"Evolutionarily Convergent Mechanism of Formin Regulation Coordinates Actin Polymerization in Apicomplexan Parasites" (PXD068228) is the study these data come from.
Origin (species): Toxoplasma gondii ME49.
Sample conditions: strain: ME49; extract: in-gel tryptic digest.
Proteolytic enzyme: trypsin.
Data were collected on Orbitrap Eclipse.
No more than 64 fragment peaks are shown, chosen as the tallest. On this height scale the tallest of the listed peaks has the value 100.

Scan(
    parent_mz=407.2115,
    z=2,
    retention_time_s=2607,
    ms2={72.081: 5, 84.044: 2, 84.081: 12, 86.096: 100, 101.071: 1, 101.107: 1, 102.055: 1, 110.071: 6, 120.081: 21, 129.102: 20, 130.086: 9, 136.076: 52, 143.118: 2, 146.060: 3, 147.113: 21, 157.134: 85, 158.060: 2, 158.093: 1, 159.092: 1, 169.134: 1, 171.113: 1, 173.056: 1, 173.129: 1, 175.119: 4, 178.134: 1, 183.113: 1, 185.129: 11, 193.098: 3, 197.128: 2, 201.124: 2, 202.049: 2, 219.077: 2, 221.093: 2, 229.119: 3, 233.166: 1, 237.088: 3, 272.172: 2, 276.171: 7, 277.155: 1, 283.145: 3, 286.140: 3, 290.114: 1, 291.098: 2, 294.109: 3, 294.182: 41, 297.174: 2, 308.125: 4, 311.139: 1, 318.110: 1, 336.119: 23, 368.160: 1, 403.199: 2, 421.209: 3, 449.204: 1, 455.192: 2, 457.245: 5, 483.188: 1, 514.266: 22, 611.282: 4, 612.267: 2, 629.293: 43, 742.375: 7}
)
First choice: ALDGYFK, probability 0.99
Modifications: none
Molecular formula: C39H56N8O11
Monoisotopic mass: 812.4069 Da
Error: +2.0 ppm
Explained intensity: 89%
Source protein: C3H1-type domain-containing protein (TGME49_306400, S8G6X4)
Position in protein: 1326-1332
Residues the ladder does not order: none
Peak identities:
84.081	immonium K-NH3
86.096	immonium L/I
101.107	immonium K
120.081	immonium F
129.102	y1-H2O
130.086	y1-NH3
136.076	immonium Y
147.113	y1
157.134	a2
173.056	int. DG
185.129	b2
193.098	int. GY-CO
201.124	int. LD-CO
221.093	int. GY
229.119	int. LD
276.171	y2-H2O
277.155	y2-NH3
283.145	int. YF-CO
286.140	int. LDG
294.182	y2
311.139	int. YF
336.119	int. DGY
368.160	int. GYF
449.204	int. LDGY
457.245	y3
483.188	int. DGYF
514.266	y4
611.282	y5-H2O
612.267	y5-NH3
629.293	y5
742.375	y6